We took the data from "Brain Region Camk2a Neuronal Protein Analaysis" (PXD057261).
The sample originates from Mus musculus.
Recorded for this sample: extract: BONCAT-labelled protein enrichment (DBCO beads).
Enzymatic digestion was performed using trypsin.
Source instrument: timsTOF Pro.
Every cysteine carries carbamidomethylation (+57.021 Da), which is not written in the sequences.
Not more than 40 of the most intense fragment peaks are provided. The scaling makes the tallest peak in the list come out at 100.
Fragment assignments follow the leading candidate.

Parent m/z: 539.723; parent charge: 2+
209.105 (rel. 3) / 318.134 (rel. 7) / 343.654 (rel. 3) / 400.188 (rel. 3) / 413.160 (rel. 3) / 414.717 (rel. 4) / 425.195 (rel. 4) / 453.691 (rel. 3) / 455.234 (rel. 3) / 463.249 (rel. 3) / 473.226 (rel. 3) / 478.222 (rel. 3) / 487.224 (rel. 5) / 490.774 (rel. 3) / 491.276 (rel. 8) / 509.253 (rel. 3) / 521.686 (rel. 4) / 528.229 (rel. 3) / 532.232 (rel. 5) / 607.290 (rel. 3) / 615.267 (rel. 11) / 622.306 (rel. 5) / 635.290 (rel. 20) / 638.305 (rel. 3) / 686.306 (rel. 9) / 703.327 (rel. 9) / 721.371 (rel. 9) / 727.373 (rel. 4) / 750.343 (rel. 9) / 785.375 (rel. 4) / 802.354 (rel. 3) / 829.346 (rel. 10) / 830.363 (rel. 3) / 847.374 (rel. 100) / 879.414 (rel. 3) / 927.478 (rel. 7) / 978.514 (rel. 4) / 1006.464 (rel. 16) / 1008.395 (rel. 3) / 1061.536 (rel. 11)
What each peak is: 463.249 y3, 635.290 y5, 829.346 y7-18, 847.374 y7
Peptide call: ACPDGDKCR - moderate
Observed mass: 1077.431 Da